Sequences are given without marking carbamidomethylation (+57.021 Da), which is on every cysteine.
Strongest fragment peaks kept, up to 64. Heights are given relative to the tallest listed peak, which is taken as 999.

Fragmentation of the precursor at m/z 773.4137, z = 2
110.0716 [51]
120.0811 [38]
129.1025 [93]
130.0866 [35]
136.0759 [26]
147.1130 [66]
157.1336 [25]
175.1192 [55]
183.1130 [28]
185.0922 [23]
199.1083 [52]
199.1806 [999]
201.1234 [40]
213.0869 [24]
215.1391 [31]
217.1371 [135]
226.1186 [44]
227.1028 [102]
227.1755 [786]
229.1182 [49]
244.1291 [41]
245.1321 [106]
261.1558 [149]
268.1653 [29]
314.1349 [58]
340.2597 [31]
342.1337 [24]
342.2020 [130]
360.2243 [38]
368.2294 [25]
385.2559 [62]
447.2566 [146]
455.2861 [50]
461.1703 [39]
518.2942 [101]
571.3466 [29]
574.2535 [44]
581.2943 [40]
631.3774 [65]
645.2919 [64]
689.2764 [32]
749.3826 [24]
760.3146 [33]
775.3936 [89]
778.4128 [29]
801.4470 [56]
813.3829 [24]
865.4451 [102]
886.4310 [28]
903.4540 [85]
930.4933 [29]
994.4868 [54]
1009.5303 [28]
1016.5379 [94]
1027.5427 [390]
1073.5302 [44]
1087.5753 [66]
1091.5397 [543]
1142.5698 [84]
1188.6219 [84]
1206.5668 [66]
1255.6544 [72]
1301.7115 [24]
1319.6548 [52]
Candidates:
* ILLDPESM(+15.99)LASVNK [very high, 99%]
Molecular formula: C67H116N16O23S
Calculated mass: 1544.8120 Da
Precursor mass error: +0.6 ppm
Cleavages seen: 12 of 13
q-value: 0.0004
Neutral mass: 1544.813 Da
Stretches of unproven order: none
Marked peaks: {"a2": 199.1806, "b2": 227.1755, "y10": 1091.5397, "y10-64": 1027.5427, "y2": 261.1558, "y4": 447.2566, "int LLD": 342.2020, "y8": 865.4451, "int PE": 227.1028, "y5": 518.2942, "y1-18": 129.1025, "y11-64": 1142.5698, "y12-64": 1255.6544, "y1": 147.1130, "y11": 1206.5668, "y6": 631.3774, "int PESM(+15.99)LA": 645.2919, "int PES": 314.1349, "y8-64": 801.4470, "y9": 994.4868, "y12": 1319.6548, "int PE-28": 199.1083, "b4": 455.2861, "int LD": 229.1182, "y10-18": 1073.5302, "int PESM(+15.99)L": 574.2535, "y2-17": 244.1291, "int LD-28": 201.1234, "int PESM(+15.99)": 461.1703, "y3": 360.2243, "y1-17": 130.0866, "b3": 340.2597, "y7": 778.4128, "y9-64": 930.4933, "int DP": 213.0869, "int DP-28": 185.0922}

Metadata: Species in the dataset: Spodoptera frugiperda and Trichoplusia ni. Sample conditions: strain: Sf21; material: cells; extract: tryptic peptides, high pH reversed-phase prefractionated; method: MaxQuant Andromeda peak list, HCD FTMS. The protease used was trypsin. These are deconvoluted peaks, so an ion of higher charge, the precursor included, can appear at its 1+ m/z.